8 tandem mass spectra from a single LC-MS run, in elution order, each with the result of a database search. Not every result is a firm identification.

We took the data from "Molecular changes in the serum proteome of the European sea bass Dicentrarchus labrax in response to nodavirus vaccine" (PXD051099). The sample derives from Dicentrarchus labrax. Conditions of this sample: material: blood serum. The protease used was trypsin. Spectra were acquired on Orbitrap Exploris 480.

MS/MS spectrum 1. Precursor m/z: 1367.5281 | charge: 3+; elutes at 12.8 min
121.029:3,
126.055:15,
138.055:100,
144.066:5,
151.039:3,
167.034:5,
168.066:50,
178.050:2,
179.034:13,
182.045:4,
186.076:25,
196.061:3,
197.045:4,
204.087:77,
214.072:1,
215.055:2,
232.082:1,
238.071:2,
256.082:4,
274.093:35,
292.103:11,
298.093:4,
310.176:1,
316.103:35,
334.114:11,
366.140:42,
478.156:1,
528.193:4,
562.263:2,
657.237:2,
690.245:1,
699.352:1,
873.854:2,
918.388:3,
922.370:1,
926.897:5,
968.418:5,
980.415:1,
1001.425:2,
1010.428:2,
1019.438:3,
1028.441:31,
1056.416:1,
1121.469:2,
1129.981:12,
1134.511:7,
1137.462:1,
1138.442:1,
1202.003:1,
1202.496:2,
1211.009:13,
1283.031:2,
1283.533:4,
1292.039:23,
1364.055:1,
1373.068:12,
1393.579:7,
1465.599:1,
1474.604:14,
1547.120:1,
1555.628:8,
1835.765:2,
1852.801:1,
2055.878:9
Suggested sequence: AHN(+2245.80)HSGDSPNHHHDYK as its M+2 isotope
Conf.: high
Modified residues: an N-glycan of composition HexNAc5Hex4NeuAc2 on N3 | Elemental formula: C163H244N36O87 | Neutral mass: 4099.562 Da (M+2 peak) | Stretches of unproven order: A1-H4, S5-D7, S8-H12, H13-D14, Y15-K16
Matched peaks:
121.029:3 "unassigned",
126.055:15 "unassigned",
138.055:100 "HexNAc fragment",
144.066:5 "HexNAc fragment",
151.039:3 "unassigned",
167.034:5 "unassigned",
168.066:50 "HexNAc-2H2O",
178.050:2 "unassigned",
179.034:13 "unassigned",
182.045:4 "unassigned",
186.076:25 "HexNAc-H2O",
196.061:3 "unassigned",
197.045:4 "unassigned",
204.087:77 "HexNAc",
214.072:1 "unassigned",
215.055:2 "unassigned",
232.082:1 "unassigned",
238.071:2 "unassigned",
256.082:4 "unassigned",
274.093:35 "NeuAc-H2O",
292.103:11 "NeuAc",
298.093:4 "unassigned",
310.176:1 "y2",
316.103:35 "unassigned",
334.114:11 "unassigned",
366.140:42 "HexHexNAc",
478.156:1 "unassigned",
528.193:4 "Hex2HexNAc",
562.263:2 "y4",
657.237:2 "HexHexNAcNeuAc",
690.245:1 "unassigned",
699.352:1 "unassigned",
873.854:2 "unassigned",
918.388:3 "unassigned",
922.370:1 "unassigned",
926.897:5 "Y0(2+)",
968.418:5 "unassigned",
980.415:1 "unassigned",
1001.425:2 "unassigned",
1010.428:2 "unassigned",
1019.438:3 "unassigned",
1028.441:31 "Y1(2+)",
1056.416:1 "unassigned",
1121.469:2 "unassigned",
1129.981:12 "Y2(2+)",
1134.511:7 "y9",
1137.462:1 "b11-NH3",
1138.442:1 "unassigned",
1202.003:1 "unassigned",
1202.496:2 "unassigned",
1211.009:13 "Y3(2+)",
1283.031:2 "unassigned",
1283.533:4 "unassigned",
1292.039:23 "Y4(2+)",
1364.055:1 "unassigned",
1373.068:12 "Y5(2+)",
1393.579:7 "y12",
1465.599:1 "unassigned",
1474.604:14 "unassigned",
1547.120:1 "unassigned",
1555.628:8 "unassigned",
1835.765:2 "unassigned",
1852.801:1 "Y0",
2055.878:9 "Y1"

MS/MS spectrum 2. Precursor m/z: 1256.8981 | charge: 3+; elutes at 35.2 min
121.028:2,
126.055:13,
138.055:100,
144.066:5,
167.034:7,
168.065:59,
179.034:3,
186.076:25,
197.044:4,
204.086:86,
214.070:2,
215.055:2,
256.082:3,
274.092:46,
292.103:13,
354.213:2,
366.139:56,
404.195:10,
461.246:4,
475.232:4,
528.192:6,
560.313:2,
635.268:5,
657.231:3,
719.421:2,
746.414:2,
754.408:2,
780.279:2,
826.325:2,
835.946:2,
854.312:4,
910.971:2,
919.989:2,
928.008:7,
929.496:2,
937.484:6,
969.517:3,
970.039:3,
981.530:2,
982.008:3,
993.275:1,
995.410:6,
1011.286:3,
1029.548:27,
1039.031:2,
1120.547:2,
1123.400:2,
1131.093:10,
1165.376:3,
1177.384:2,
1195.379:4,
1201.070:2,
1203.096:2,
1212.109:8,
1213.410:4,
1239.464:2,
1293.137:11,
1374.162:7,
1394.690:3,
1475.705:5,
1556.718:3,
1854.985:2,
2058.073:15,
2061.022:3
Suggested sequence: LAPQKTDLN(+1913.68)QSVVGQTR
Conf.: high
Modified residues: an N-glycan of composition HexNAc4Hex5NeuAc1 on N9 | Elemental formula: C151H254N30O80 | Neutral mass: 3767.672 Da | Stretches of unproven order: L1-A2, P3-D7, L8-N9, S11-V12, G14-R17
Matched peaks:
121.028:2 "unassigned",
126.055:13 "unassigned",
138.055:100 "HexNAc fragment",
144.066:5 "HexNAc fragment",
167.034:7 "unassigned",
168.065:59 "HexNAc-2H2O",
179.034:3 "unassigned",
186.076:25 "HexNAc-H2O",
197.044:4 "unassigned",
204.086:86 "HexNAc",
214.070:2 "unassigned",
215.055:2 "unassigned",
256.082:3 "unassigned",
274.092:46 "NeuAc-H2O",
292.103:13 "NeuAc",
354.213:2 "int PQK",
366.139:56 "HexHexNAc",
404.195:10 "unassigned",
461.246:4 "y4",
475.232:4 "unassigned",
528.192:6 "Hex2HexNAc",
560.313:2 "y5",
635.268:5 "unassigned",
657.231:3 "HexHexNAcNeuAc",
719.421:2 "unassigned",
746.414:2 "y7",
754.408:2 "b7",
780.279:2 "unassigned",
826.325:2 "unassigned",
835.946:2 "y15(2+)",
854.312:4 "unassigned",
910.971:2 "unassigned",
919.989:2 "unassigned",
928.008:7 "Y0(2+)",
929.496:2 "unassigned",
937.484:6 "unassigned",
969.517:3 "unassigned",
970.039:3 "unassigned",
981.530:2 "b9",
982.008:3 "unassigned",
993.275:1 "unassigned",
995.410:6 "unassigned",
1011.286:3 "unassigned",
1029.548:27 "Y1(2+)",
1039.031:2 "unassigned",
1120.547:2 "unassigned",
1123.400:2 "unassigned",
1131.093:10 "unassigned",
1165.376:3 "unassigned",
1177.384:2 "unassigned",
1195.379:4 "unassigned",
1201.070:2 "unassigned",
1203.096:2 "unassigned",
1212.109:8 "Y3(2+)",
1213.410:4 "unassigned",
1239.464:2 "unassigned",
1293.137:11 "Y4(2+)",
1374.162:7 "Y5(2+)",
1394.690:3 "unassigned",
1475.705:5 "unassigned",
1556.718:3 "unassigned",
1854.985:2 "Y0",
2058.073:15 "Y1",
2061.022:3 "unassigned"

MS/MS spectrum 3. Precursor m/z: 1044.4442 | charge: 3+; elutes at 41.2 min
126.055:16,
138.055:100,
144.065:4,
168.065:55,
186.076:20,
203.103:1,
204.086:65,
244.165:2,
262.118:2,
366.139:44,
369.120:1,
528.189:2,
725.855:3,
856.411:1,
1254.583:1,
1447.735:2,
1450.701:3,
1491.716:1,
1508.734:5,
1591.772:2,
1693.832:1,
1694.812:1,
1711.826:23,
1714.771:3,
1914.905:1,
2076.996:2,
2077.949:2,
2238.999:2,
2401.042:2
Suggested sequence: unknown
Neutral mass: 3130.311 Da

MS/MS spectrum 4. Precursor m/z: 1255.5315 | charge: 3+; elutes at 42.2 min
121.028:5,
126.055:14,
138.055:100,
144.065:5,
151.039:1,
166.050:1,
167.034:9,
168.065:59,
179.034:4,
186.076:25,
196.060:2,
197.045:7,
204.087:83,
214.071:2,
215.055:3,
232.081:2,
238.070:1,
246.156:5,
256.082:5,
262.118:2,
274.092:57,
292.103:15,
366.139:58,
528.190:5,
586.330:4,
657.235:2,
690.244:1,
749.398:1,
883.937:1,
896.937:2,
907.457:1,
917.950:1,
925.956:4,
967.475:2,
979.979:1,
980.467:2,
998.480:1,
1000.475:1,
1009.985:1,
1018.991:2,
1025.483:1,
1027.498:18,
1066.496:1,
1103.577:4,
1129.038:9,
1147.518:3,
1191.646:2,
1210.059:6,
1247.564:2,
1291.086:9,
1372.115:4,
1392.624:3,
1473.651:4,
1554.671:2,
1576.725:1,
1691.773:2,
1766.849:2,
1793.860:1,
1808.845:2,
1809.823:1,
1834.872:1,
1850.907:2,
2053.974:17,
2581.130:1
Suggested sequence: FNPVSGEVN(+1913.68)GTYPKDAR
Conf.: high
Modified residues: an N-glycan of composition HexNAc4Hex5NeuAc1 on N9 | Elemental formula: C154H242N28O80 | Neutral mass: 3763.573 Da | Stretches of unproven order: F1-N2, P3-N9, G10-T11, P13-D15, A16-R17
Matched peaks:
121.028:5 "unassigned",
126.055:14 "unassigned",
138.055:100 "HexNAc fragment",
144.065:5 "HexNAc fragment",
151.039:1 "unassigned",
166.050:1 "unassigned",
167.034:9 "unassigned",
168.065:59 "HexNAc-2H2O",
179.034:4 "unassigned",
186.076:25 "HexNAc-H2O",
196.060:2 "unassigned",
197.045:7 "unassigned",
204.087:83 "HexNAc",
214.071:2 "unassigned",
215.055:3 "unassigned",
232.081:2 "unassigned",
238.070:1 "unassigned",
246.156:5 "y2",
256.082:5 "unassigned",
262.118:2 "b2",
274.092:57 "NeuAc-H2O",
292.103:15 "NeuAc",
366.139:58 "HexHexNAc",
528.190:5 "Hex2HexNAc",
586.330:4 "y5",
657.235:2 "HexHexNAcNeuAc",
690.244:1 "unassigned",
749.398:1 "y6",
883.937:1 "unassigned",
896.937:2 "unassigned",
907.457:1 "y8",
917.950:1 "unassigned",
925.956:4 "Y0(2+)",
967.475:2 "unassigned",
979.979:1 "unassigned",
980.467:2 "unassigned",
998.480:1 "unassigned",
1000.475:1 "unassigned",
1009.985:1 "unassigned",
1018.991:2 "unassigned",
1025.483:1 "unassigned",
1027.498:18 "Y1(2+)",
1066.496:1 "unassigned",
1103.577:4 "unassigned",
1129.038:9 "Y2(2+)",
1147.518:3 "unassigned",
1191.646:2 "unassigned",
1210.059:6 "Y3(2+)",
1247.564:2 "b12-H2O",
1291.086:9 "Y4(2+)",
1372.115:4 "Y5(2+)",
1392.624:3 "unassigned",
1473.651:4 "unassigned",
1554.671:2 "unassigned",
1576.725:1 "unassigned",
1691.773:2 "unassigned",
1766.849:2 "unassigned",
1793.860:1 "unassigned",
1808.845:2 "unassigned",
1809.823:1 "unassigned",
1834.872:1 "unassigned",
1850.907:2 "Y0",
2053.974:17 "Y1",
2581.130:1 "unassigned"

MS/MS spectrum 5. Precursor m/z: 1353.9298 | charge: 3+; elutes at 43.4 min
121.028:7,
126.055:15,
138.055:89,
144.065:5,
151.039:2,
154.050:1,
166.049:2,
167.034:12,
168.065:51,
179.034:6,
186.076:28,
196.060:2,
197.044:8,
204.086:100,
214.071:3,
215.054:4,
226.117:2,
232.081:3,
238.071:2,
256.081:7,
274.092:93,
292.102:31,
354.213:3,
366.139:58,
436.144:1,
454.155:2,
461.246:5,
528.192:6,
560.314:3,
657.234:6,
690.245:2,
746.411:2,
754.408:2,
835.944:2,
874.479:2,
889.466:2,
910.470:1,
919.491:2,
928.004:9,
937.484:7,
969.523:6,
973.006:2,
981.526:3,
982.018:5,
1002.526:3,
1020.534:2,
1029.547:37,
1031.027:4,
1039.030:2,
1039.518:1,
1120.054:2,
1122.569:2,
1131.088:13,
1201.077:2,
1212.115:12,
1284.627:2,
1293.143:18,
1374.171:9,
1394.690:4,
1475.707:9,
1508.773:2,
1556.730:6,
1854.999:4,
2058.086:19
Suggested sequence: LAPQKTDLN(+2204.77)QSVVGQTR
Conf.: high
Modified residues: an N-glycan of composition HexNAc4Hex5NeuAc2 on N9 | Elemental formula: C162H271N31O88 | Neutral mass: 4058.768 Da | Stretches of unproven order: L1-A2, P3-D7, L8-N9, S11-V12, G14-R17
Matched peaks:
121.028:7 "unassigned",
126.055:15 "unassigned",
138.055:89 "HexNAc fragment",
144.065:5 "HexNAc fragment",
151.039:2 "unassigned",
154.050:1 "unassigned",
166.049:2 "unassigned",
167.034:12 "unassigned",
168.065:51 "HexNAc-2H2O",
179.034:6 "unassigned",
186.076:28 "HexNAc-H2O",
196.060:2 "unassigned",
197.044:8 "unassigned",
204.086:100 "HexNAc",
214.071:3 "unassigned",
215.054:4 "unassigned",
226.117:2 "int PQ",
232.081:3 "unassigned",
238.071:2 "unassigned",
256.081:7 "unassigned",
274.092:93 "NeuAc-H2O",
292.102:31 "NeuAc",
354.213:3 "int PQK",
366.139:58 "HexHexNAc",
436.144:1 "unassigned",
454.155:2 "unassigned",
461.246:5 "y4",
528.192:6 "Hex2HexNAc",
560.314:3 "y5",
657.234:6 "HexHexNAcNeuAc",
690.245:2 "unassigned",
746.411:2 "y7",
754.408:2 "b7",
835.944:2 "y15(2+)",
874.479:2 "y8",
889.466:2 "unassigned",
910.470:1 "unassigned",
919.491:2 "unassigned",
928.004:9 "Y0(2+)",
937.484:7 "unassigned",
969.523:6 "unassigned",
973.006:2 "unassigned",
981.526:3 "b9",
982.018:5 "unassigned",
1002.526:3 "unassigned",
1020.534:2 "unassigned",
1029.547:37 "Y1(2+)",
1031.027:4 "unassigned",
1039.030:2 "unassigned",
1039.518:1 "unassigned",
1120.054:2 "unassigned",
1122.569:2 "unassigned",
1131.088:13 "Y2(2+)",
1201.077:2 "unassigned",
1212.115:12 "Y3(2+)",
1284.627:2 "unassigned",
1293.143:18 "Y4(2+)",
1374.171:9 "Y5(2+)",
1394.690:4 "unassigned",
1475.707:9 "unassigned",
1508.773:2 "unassigned",
1556.730:6 "unassigned",
1854.999:4 "Y0",
2058.086:19 "Y1"

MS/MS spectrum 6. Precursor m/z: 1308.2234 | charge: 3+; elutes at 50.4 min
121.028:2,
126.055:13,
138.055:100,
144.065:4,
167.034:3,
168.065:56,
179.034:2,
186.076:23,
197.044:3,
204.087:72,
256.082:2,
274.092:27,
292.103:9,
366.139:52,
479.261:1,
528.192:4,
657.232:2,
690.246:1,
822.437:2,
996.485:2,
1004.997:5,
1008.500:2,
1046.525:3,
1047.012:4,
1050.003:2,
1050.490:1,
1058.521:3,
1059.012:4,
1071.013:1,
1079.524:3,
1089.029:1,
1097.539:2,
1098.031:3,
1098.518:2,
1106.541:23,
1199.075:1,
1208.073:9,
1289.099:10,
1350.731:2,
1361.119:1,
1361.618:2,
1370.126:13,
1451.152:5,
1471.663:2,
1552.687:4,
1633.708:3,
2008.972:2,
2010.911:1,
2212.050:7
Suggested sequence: KDEGN(+1913.68)DTLKADTIENAFK
Conf.: high
Modified residues: an N-glycan of composition HexNAc4Hex5NeuAc1 on N5 | Elemental formula: C158H256N28O86 | Neutral mass: 3921.648 Da | Stretches of unproven order: K1-D6, T7-K9, A10-D11, T12-E14, N15-K18
Matched peaks:
121.028:2 "unassigned",
126.055:13 "unassigned",
138.055:100 "HexNAc fragment",
144.065:4 "HexNAc fragment",
167.034:3 "unassigned",
168.065:56 "HexNAc-2H2O",
179.034:2 "unassigned",
186.076:23 "HexNAc-H2O",
197.044:3 "unassigned",
204.087:72 "HexNAc",
256.082:2 "unassigned",
274.092:27 "NeuAc-H2O",
292.103:9 "NeuAc",
366.139:52 "HexHexNAc",
479.261:1 "y4",
528.192:4 "Hex2HexNAc",
657.232:2 "HexHexNAcNeuAc",
690.246:1 "unassigned",
822.437:2 "y7",
996.485:2 "unassigned",
1004.997:5 "Y0(2+)",
1008.500:2 "y9",
1046.525:3 "unassigned",
1047.012:4 "unassigned",
1050.003:2 "unassigned",
1050.490:1 "unassigned",
1058.521:3 "unassigned",
1059.012:4 "unassigned",
1071.013:1 "unassigned",
1079.524:3 "unassigned",
1089.029:1 "unassigned",
1097.539:2 "unassigned",
1098.031:3 "unassigned",
1098.518:2 "unassigned",
1106.541:23 "Y1(2+)",
1199.075:1 "unassigned",
1208.073:9 "Y2(2+)",
1289.099:10 "Y3(2+)",
1350.731:2 "y12",
1361.119:1 "unassigned",
1361.618:2 "unassigned",
1370.126:13 "Y4(2+)",
1451.152:5 "Y5(2+)",
1471.663:2 "unassigned",
1552.687:4 "unassigned",
1633.708:3 "unassigned",
2008.972:2 "Y0",
2010.911:1 "unassigned",
2212.050:7 "Y1"

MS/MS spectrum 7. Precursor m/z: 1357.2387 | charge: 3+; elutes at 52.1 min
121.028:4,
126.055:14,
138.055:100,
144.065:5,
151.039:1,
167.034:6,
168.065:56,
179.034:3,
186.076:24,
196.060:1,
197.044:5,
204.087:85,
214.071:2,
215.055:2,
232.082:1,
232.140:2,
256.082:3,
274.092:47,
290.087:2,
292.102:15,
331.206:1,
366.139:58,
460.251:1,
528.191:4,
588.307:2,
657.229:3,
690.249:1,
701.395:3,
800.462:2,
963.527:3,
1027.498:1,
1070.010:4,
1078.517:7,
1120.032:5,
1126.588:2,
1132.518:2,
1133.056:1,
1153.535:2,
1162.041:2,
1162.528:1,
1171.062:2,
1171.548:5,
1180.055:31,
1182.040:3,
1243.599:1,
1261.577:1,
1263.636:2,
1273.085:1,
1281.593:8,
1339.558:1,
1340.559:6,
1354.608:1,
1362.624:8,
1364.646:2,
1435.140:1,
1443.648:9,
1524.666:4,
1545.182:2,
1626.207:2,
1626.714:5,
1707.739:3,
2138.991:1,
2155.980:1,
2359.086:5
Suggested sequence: FNQN(+1913.68)SSNTHYYVLQEVGR
Conf.: high
Modified residues: an N-glycan of composition HexNAc4Hex5NeuAc1 on N4 | Elemental formula: C167H257N33O84 | Neutral mass: 4068.694 Da | Stretches of unproven order: F1-T8, G17-R18
Matched peaks:
121.028:4 "unassigned",
126.055:14 "unassigned",
138.055:100 "HexNAc fragment",
144.065:5 "HexNAc fragment",
151.039:1 "unassigned",
167.034:6 "unassigned",
168.065:56 "HexNAc-2H2O",
179.034:3 "unassigned",
186.076:24 "HexNAc-H2O",
196.060:1 "unassigned",
197.044:5 "unassigned",
204.087:85 "HexNAc",
214.071:2 "unassigned",
215.055:2 "unassigned",
232.082:1 "unassigned",
232.140:2 "y2",
256.082:3 "unassigned",
274.092:47 "NeuAc-H2O",
290.087:2 "unassigned",
292.102:15 "NeuAc",
331.206:1 "y3",
366.139:58 "HexHexNAc",
460.251:1 "y4",
528.191:4 "Hex2HexNAc",
588.307:2 "y5",
657.229:3 "HexHexNAcNeuAc",
690.249:1 "unassigned",
701.395:3 "y6",
800.462:2 "y7",
963.527:3 "y8",
1027.498:1 "unassigned",
1070.010:4 "unassigned",
1078.517:7 "Y0(2+)",
1120.032:5 "unassigned",
1126.588:2 "y9",
1132.518:2 "unassigned",
1133.056:1 "unassigned",
1153.535:2 "unassigned",
1162.041:2 "unassigned",
1162.528:1 "unassigned",
1171.062:2 "unassigned",
1171.548:5 "unassigned",
1180.055:31 "Y1(2+)",
1182.040:3 "unassigned",
1243.599:1 "unassigned",
1261.577:1 "unassigned",
1263.636:2 "y10",
1273.085:1 "unassigned",
1281.593:8 "Y2(2+)",
1339.558:1 "unassigned",
1340.559:6 "unassigned",
1354.608:1 "unassigned",
1362.624:8 "Y3(2+)",
1364.646:2 "unassigned",
1435.140:1 "unassigned",
1443.648:9 "Y4(2+)",
1524.666:4 "Y5(2+)",
1545.182:2 "unassigned",
1626.207:2 "unassigned",
1626.714:5 "unassigned",
1707.739:3 "unassigned",
2138.991:1 "unassigned",
2155.980:1 "unassigned",
2359.086:5 "Y1"

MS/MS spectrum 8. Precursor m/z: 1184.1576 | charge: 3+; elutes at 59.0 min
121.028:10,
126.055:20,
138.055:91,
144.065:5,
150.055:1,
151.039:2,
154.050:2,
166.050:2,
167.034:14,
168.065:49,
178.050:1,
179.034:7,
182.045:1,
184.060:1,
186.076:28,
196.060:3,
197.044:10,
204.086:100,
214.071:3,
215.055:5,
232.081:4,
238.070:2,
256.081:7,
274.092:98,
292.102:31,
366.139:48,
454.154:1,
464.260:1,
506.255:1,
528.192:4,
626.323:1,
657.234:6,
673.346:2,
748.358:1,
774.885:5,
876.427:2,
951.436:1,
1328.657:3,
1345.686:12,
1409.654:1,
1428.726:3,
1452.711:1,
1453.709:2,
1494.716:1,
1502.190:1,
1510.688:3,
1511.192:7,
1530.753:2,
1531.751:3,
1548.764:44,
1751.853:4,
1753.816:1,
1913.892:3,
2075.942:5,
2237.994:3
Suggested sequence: not identified
Neutral mass: 3549.451 Da